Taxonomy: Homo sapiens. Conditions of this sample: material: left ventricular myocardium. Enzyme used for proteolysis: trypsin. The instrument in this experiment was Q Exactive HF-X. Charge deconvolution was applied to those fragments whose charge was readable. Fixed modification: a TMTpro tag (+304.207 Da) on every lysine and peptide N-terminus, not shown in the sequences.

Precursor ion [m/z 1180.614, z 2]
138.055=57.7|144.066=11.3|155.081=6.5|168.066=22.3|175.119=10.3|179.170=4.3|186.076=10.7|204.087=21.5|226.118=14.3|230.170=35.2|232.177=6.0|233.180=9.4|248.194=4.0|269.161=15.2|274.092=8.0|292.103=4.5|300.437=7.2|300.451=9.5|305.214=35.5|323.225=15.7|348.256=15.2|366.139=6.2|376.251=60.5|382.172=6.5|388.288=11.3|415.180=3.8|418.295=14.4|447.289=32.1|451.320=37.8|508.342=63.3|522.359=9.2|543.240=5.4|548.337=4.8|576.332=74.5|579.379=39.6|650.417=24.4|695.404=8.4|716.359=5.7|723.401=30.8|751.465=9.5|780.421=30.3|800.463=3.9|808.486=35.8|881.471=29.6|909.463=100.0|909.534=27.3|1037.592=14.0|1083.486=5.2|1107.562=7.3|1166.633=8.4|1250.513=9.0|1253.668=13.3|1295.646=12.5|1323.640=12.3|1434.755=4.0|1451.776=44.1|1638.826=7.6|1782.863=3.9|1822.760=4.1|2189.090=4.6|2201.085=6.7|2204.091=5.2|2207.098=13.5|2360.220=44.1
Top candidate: AAEFGEPTSEQTGTAAGK 99%
Mods: only the fixed ones | Theoretical neutral mass: 2359.2153 Da | Intensity explained: 68% | Bond coverage: 16 of 17 | From protein: Supervillin (SVIL, O95425) | Location: 1055-1072 | Neutral mass: 2359.213 Da | Order not fixed by the main ion series: P7-T8
Fragment matches:
138.055=57.7 (?)|144.066=11.3 (?)|155.081=6.5 (?)|168.066=22.3 (?)|175.119=10.3 (?)|179.170=4.3 (?)|186.076=10.7 (?)|204.087=21.5 (?)|226.118=14.3 (?)|230.170=35.2 (?)|232.177=6.0 (?)|233.180=9.4 (?)|248.194=4.0 (?)|269.161=15.2 (?)|274.092=8.0 (?)|292.103=4.5 (?)|300.437=7.2 (?)|300.451=9.5 (?)|305.214=35.5 (whole tag)|323.225=15.7 (?)|348.256=15.2 (a1)|366.139=6.2 (?)|376.251=60.5 (b1)|382.172=6.5 (?)|388.288=11.3 (?)|415.180=3.8 (EPTS internal)|418.295=14.4 (?)|447.289=32.1 (b2)|451.320=37.8 (y1)|508.342=63.3 (y2)|522.359=9.2 (?)|543.240=5.4 (PTSEQ internal)|548.337=4.8 (a3)|576.332=74.5 (b3)|579.379=39.6 (y3)|650.417=24.4 (y4)|695.404=8.4 (a4)|716.359=5.7 (?)|723.401=30.8 (b4)|751.465=9.5 (y5)|780.421=30.3 (b5)|800.463=3.9 (?)|808.486=35.8 (y6)|881.471=29.6 (a6)|909.463=100.0 (b6)|909.534=27.3 (y7)|1037.592=14.0 (y8)|1083.486=5.2 (?)|1107.562=7.3 (b8)|1166.633=8.4 (y9)|1250.513=9.0 (?)|1253.668=13.3 (y10)|1295.646=12.5 (a10)|1323.640=12.3 (b10)|1434.755=4.0 (?)|1451.776=44.1 (y12)|1638.826=7.6 (?)|1782.863=3.9 (?)|1822.760=4.1 (?)|2189.090=4.6 (?)|2201.085=6.7 (?)|2204.091=5.2 (?)|2207.098=13.5 (?)|2360.220=44.1 (precursor)